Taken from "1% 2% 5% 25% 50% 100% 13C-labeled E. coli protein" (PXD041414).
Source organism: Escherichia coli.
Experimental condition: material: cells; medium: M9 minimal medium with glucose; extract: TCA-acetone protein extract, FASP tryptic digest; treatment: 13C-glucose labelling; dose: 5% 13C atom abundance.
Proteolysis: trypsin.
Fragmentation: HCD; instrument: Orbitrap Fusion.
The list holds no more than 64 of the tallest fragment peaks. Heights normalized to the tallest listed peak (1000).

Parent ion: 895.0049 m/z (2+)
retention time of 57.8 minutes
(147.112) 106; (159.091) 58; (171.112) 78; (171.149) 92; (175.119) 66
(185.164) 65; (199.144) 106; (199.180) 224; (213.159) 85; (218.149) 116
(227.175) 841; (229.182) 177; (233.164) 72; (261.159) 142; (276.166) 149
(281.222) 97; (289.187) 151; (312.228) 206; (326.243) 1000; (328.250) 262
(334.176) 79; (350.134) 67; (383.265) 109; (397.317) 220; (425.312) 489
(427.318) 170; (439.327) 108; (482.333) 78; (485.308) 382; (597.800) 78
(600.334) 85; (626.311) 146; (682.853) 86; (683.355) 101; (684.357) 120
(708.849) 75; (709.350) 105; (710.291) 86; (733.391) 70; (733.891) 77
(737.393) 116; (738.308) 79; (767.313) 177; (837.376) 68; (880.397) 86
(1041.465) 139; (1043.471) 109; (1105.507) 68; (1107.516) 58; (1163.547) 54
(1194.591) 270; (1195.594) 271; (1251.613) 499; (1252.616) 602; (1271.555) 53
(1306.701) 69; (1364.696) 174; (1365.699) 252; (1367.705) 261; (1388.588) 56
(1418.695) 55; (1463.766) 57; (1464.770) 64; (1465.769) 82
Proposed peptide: LLVVIGPC(+57.02)SIHDPVAAK (prob. 99%)
Modifications: carbamidomethylation on C8
Molecular formula: C81H137N21O22S
Monoisotopic mass: 1787.9968 Da
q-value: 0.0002
Species: Escherichia coli
Precursor neutral mass: 1787.995 Da
Assignments: 147.112: y1, 171.112: internal IG, 171.149: internal VV-CO, 185.164: internal LV-CO, 199.144: internal VV, 199.180: a2, 213.159: internal LV, 218.149: y2, 227.175: b2, 289.187: y3, 312.228: internal LVV, 326.243: b3, 397.317: a4, 425.312: b4, 485.308: y5, 597.800: y11^2+, 600.334: y6, 626.311: y12^2+, 682.853: y13^2+, 683.355: y13^2+ 13C, 710.291: internal PC(+57.02)SIHD, 737.393: y7, 1194.591: y11, 1195.594: y11 13C, 1251.613: y12, 1252.616: y12 13C, 1364.696: y13, 1365.699: y13 13C, 1463.766: y14, 1464.770: y14 13C, 1465.769: y14 13C2